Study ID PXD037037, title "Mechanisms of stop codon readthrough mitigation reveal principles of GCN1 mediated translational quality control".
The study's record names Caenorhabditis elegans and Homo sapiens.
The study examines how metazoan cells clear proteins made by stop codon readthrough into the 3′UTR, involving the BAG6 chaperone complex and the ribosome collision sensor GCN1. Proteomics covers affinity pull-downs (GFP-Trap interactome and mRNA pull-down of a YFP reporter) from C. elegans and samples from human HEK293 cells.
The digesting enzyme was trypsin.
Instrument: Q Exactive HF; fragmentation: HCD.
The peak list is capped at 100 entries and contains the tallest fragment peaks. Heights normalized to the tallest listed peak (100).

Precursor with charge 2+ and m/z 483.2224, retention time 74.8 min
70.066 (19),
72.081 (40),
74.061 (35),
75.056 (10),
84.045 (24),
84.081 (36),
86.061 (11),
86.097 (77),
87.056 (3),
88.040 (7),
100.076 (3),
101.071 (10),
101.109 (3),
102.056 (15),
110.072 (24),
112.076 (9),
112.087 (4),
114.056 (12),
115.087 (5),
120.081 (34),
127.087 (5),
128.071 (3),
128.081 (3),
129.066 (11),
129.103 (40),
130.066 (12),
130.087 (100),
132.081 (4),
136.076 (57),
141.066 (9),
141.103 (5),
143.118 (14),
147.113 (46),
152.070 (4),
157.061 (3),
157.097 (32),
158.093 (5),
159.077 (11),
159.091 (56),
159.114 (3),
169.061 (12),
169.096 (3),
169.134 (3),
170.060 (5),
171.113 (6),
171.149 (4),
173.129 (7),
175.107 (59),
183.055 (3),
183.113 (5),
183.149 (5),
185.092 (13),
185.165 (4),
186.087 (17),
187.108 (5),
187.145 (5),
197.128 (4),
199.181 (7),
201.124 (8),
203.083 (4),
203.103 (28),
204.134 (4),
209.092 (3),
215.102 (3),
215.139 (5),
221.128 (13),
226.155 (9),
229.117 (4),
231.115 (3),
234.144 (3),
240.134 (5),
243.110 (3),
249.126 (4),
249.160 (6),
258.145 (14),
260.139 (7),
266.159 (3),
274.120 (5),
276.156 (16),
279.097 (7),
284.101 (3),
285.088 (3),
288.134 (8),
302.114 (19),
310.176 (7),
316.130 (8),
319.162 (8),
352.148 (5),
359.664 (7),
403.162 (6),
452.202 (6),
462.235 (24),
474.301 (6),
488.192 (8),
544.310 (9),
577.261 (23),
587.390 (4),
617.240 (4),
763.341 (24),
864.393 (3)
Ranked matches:
1. TTWDWEK (0.99)
Mods: none
Formula: C45H60N10O14
Intensity explained: 45%
Backbone bonds with an ion: 6 of 6
Protein match: Endoplasmin homolog (enpl-1, Q22235)
Location: 308-314
Labelled peaks: 147.113 y1, 276.156 y2, 462.235 y3, 577.261 y4, 763.341 y5, 864.393 y6, 203.103 b2, 129.103 y1-18, 130.087 y1-17, 258.145 y2-18, 185.092 b2-18, 74.061 a1, 175.107 a2, 403.162 TWD internal, 488.192 WDW internal, 617.240 WDWE internal, 84.045 imm(E-18), 84.081 imm(K-17), 88.040 imm(D), 101.109 imm(K), 102.056 imm(E), 159.091 imm(W)